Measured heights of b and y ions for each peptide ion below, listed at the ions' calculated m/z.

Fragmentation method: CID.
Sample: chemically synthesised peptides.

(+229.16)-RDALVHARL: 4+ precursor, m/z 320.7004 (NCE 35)
[
193.639 -- 2 <b1^2>
248.653 -- 21 <y4^2>
251.153 -- 9 <b2^2>
286.671 -- 6 <b3^2>
288.203 -- 8 <y2>
298.843 -- 24 <y8^3>
307.854 -- 16 <b6^3>
343.213 -- 38 <b4^2>
359.240 -- 51 <y3>
383.567 -- 4 <b8^3>
390.248 -- 36 <y7^2>
392.748 -- 100 <b5^2>
447.761 -- 1 <y8^2>
461.277 -- 2 <b6^2>
496.299 -- 11 <y4>
496.796 -- 4 <b7^2>
]

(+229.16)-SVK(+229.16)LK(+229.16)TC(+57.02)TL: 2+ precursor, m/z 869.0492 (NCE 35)
[
317.202 -- 5 <b1>
393.180 -- 100 <y3>
416.271 -- 3 <b2>
622.439 -- 25 <b5^2>
661.418 -- 8 <y7^2>
672.963 -- 18 <b6^2>
710.952 -- 12 <y8^2>
752.978 -- 23 <b7^2>
773.529 -- 19 <b3>
803.502 -- 28 <b8^2>
851.486 -- 39 <y5>
886.613 -- 7 <b4>
964.570 -- 15 <y6>
1243.870 -- 3 <b5>
1321.828 -- 10 <y7>
1420.896 -- 6 <y8>
]

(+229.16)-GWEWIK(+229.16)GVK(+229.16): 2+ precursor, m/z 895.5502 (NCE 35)
[
287.192 -- 11 <b1>
376.276 -- 71 <y1>
445.315 -- 34 <y4^2>
473.271 -- 28 <b2>
475.344 -- 13 <y2>
501.857 -- 6 <y5^2>
532.366 -- 77 <y3>
594.897 -- 48 <y6^2>
602.314 -- 100 <b3>
629.871 -- 28 <b6^2>
658.382 -- 37 <b7^2>
659.418 -- 16 <y7^2>
707.916 -- 56 <b8^2>
752.458 -- 27 <y8^2>
788.393 -- 89 <b4>
889.624 -- 46 <y4>
901.477 -- 32 <b5>
1002.708 -- 51 <y5>
1188.787 -- 98 <y6>
1258.735 -- 76 <b6>
1315.756 -- 34 <b7>
1317.829 -- 37 <y7>
1414.825 -- 76 <b8>
1503.909 -- 12 <y8>
]

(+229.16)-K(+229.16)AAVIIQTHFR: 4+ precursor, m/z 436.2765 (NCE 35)
[
175.119 -- 2 <y1>
230.127 -- 6 <y3^2>
280.651 -- 3 <y4^2>
322.187 -- 6 <y2>
344.680 -- 1 <y5^2>
365.255 -- 7 <b3^2>
401.222 -- 5 <y6^2>
414.789 -- 46 <b4^2>
457.764 -- 4 <y7^2>
459.246 -- 14 <y3>
471.331 -- 100 <b5^2>
474.306 -- 2 <b9^3>
523.329 -- 3 <b10^3>
527.873 -- 36 <b6^2>
560.294 -- 19 <y4>
578.335 -- 1 <y10^2>
591.902 -- 13 <b7^2>
642.426 -- 3 <b8^2>
688.353 -- 11 <y5>
801.437 -- 1 <y6>
]

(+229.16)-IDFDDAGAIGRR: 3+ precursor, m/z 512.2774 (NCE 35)
[
175.119 -- 6 <y1>
251.166 -- 2 <y4^2>
286.685 -- 2 <y5^2>
315.196 -- 5 <y6^2>
343.254 -- 2 <b1>
350.714 -- 100 <y7^2>
388.242 -- 5 <y3>
408.228 -- 32 <y8^2>
458.281 -- 14 <b2>
465.741 -- 1 <y9^2>
501.326 -- 4 <y4>
539.275 -- 18 <y10^2>
572.363 -- 2 <y5>
596.789 -- 4 <y11^2>
605.350 -- 3 <b3>
629.384 -- 2 <y6>
680.857 -- 14 <b11^2>
720.377 -- 17 <b4>
835.404 -- 33 <b5>
906.441 -- 1 <b6>
963.462 -- 2 <b7>
1034.499 -- 3 <b8>
]

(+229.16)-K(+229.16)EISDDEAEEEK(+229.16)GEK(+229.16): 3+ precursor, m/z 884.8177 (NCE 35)
[
358.739 -- 5 <b2^2>
376.276 -- 42 <y1>
415.281 -- 1 <b3^2>
458.797 -- 3 <b4^2>
460.302 -- 25 <y4^2>
505.318 -- 7 <y2>
516.310 -- 16 <b5^2>
524.824 -- 18 <y5^2>
562.340 -- 30 <y3>
573.824 -- 17 <b6^2>
587.428 -- 9 <b1>
589.345 -- 37 <y6^2>
638.345 -- 22 <b7^2>
653.866 -- 9 <y7^2>
673.864 -- 17 <b8^2>
689.385 -- 45 <y8^2>
716.471 -- 22 <b2>
738.385 -- 14 <b9^2>
753.906 -- 100 <y9^2>
802.906 -- 38 <b10^2>
811.420 -- 99 <y10^2>
829.555 -- 18 <b3>
867.428 -- 74 <b11^2>
868.933 -- 28 <y11^2>
912.449 -- 14 <y12^2>
916.587 -- 7 <b4>
919.598 -- 11 <y4>
968.991 -- 22 <y13^2>
1031.614 -- 62 <b5>
1033.512 -- 14 <y14^2>
1046.057 -- 22 <b12^2>
1048.640 -- 16 <y5>
1074.567 -- 9 <b13^2>
1139.089 -- 39 <b14^2>
1146.641 -- 55 <b6>
1177.683 -- 8 <y6>
1275.683 -- 11 <b7>
1306.725 -- 3 <y7>
1346.720 -- 7 <b8>
1377.763 -- 3 <y8>
1475.763 -- 9 <b9>
1506.805 -- 5 <y9>
1604.806 -- 8 <b10>
1621.832 -- 4 <y10>
1733.848 -- 5 <b11>
1823.891 -- 1 <y12>
1936.975 -- 1 <y13>
]

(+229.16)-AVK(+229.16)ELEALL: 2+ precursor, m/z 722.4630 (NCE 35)
[
301.207 -- 2 <b1>
400.276 -- 2 <b2>
443.792 -- 13 <b4^2>
500.334 -- 10 <b5^2>
564.855 -- 73 <b6^2>
600.374 -- 100 <b7^2>
656.916 -- 67 <b8^2>
757.534 -- 1 <b3>
886.576 -- 2 <b4>
999.660 -- 2 <b5>
1044.650 -- 3 <y7>
1128.703 -- 2 <b6>
1143.719 -- 3 <y8>
1199.740 -- 2 <b7>
]

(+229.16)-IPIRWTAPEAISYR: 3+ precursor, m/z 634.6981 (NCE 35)
[
338.182 -- 1 <y2>
343.254 -- 25 <b1>
355.250 -- 11 <b4^2>
418.219 -- 7 <y7^2>
425.214 -- 5 <y3>
448.289 -- 1 <b5^2>
498.813 -- 5 <b6^2>
534.332 -- 8 <b7^2>
538.298 -- 3 <y4>
553.391 -- 6 <b3>
582.858 -- 2 <b8^2>
609.336 -- 25 <y5>
647.379 -- 27 <b9^2>
675.352 -- 1 <y11^2>
682.898 -- 33 <b10^2>
709.492 -- 2 <b4>
731.894 -- 1 <y12^2>
738.378 -- 6 <y6>
739.440 -- 25 <b11^2>
780.420 -- 100 <y13^2>
782.956 -- 24 <b12^2>
835.431 -- 30 <y7>
864.488 -- 6 <b13^2>
906.468 -- 8 <y8>
1007.516 -- 6 <y9>
1067.656 -- 2 <b7>
1193.595 -- 9 <y10>
]

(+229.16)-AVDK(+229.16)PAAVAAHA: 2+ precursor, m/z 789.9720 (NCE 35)
[
227.114 -- 1 <y2>
298.151 -- 2 <y3>
301.207 -- 3 <b1>
369.188 -- 3 <y4>
400.276 -- 4 <b2>
468.257 -- 3 <y5>
515.303 -- 42 <b3>
520.829 -- 3 <b6^2>
532.824 -- 3 <y9^2>
539.294 -- 3 <y6>
556.347 -- 5 <b7^2>
590.338 -- 3 <y10^2>
605.882 -- 17 <b8^2>
610.331 -- 2 <y7>
639.872 -- 2 <y11^2>
641.400 -- 34 <b9^2>
676.919 -- 100 <b10^2>
707.383 -- 9 <y8>
745.448 -- 74 <b11^2>
872.561 -- 13 <b4>
1040.651 -- 4 <b6>
1064.641 -- 33 <y9>
1111.688 -- 6 <b7>
1179.668 -- 2 <y10>
1210.756 -- 10 <b8>
1278.737 -- 1 <y11>
1281.793 -- 10 <b9>
1352.830 -- 24 <b10>
]

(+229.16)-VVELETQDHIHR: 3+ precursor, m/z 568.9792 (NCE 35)
[
175.119 -- 16 <y1>
213.135 -- 1 <y3^2>
281.664 -- 29 <y4^2>
312.178 -- 29 <y2>
329.239 -- 5 <b1>
339.178 -- 5 <y5^2>
403.207 -- 8 <y6^2>
425.262 -- 26 <y3>
428.307 -- 10 <b2>
453.731 -- 50 <y7^2>
518.252 -- 10 <y8^2>
557.350 -- 100 <b3>
562.321 -- 63 <y4>
574.794 -- 1 <y9^2>
639.315 -- 9 <y10^2>
640.838 -- 63 <b9^2>
670.434 -- 34 <b4>
677.348 -- 34 <y5>
688.849 -- 9 <y11^2>
697.380 -- 38 <b10^2>
765.909 -- 54 <b11^2>
799.476 -- 49 <b5>
805.406 -- 13 <y6>
900.524 -- 6 <b6>
906.454 -- 13 <y7>
1028.583 -- 3 <b7>
1035.497 -- 2 <y8>
1143.609 -- 13 <b8>
1393.752 -- 1 <b10>
]